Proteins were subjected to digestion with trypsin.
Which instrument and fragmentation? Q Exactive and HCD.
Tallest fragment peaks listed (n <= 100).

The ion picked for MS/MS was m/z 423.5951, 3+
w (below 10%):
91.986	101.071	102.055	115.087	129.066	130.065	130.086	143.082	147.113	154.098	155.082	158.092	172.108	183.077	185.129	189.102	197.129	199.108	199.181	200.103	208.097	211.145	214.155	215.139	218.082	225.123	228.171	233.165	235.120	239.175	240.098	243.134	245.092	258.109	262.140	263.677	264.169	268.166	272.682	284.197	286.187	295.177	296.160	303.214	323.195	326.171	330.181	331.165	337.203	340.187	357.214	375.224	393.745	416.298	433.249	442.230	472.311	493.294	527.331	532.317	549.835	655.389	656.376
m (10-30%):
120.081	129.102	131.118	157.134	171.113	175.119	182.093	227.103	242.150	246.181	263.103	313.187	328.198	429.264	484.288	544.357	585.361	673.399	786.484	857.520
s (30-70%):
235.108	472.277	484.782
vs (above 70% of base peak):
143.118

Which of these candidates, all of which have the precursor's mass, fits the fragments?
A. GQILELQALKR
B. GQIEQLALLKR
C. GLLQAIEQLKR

The answer is C.

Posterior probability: 0.99
Ion assignments:
  143.118 a2
  484.782 y8-NH3++
  171.113 b2
  175.119 y1
  484.288 y8-H2O++
  673.399 y5
  242.150 LQ internal
  157.134 AI-CO internal
  429.264 y7++
  328.198 y5-H2O++
  857.520 y7
  544.357 y4
  786.484 y6
  313.187 LQA internal
  393.745 y6++
  303.214 y2
  185.129 AI internal
  101.071 Q immonium
  225.123 IE-H2O internal
  416.298 y3
  200.103 QA internal
  172.108 QA-CO internal
  337.203 y5++
  243.134 IE internal
  493.294 y8++
  102.055 E immonium
  258.109 EQ internal
  284.197 b3
  215.139 IE-CO internal
  264.169 y4-NH3++
  240.098 EQ-H2O internal
  527.331 y4-NH3
  656.376 y5-NH3
  655.389 y5-H2O
  549.835 y9++
  158.092 y1-NH3
  214.155 LQ-CO internal
  286.187 y2-NH3
  272.682 y4++
  442.230 QAIE internal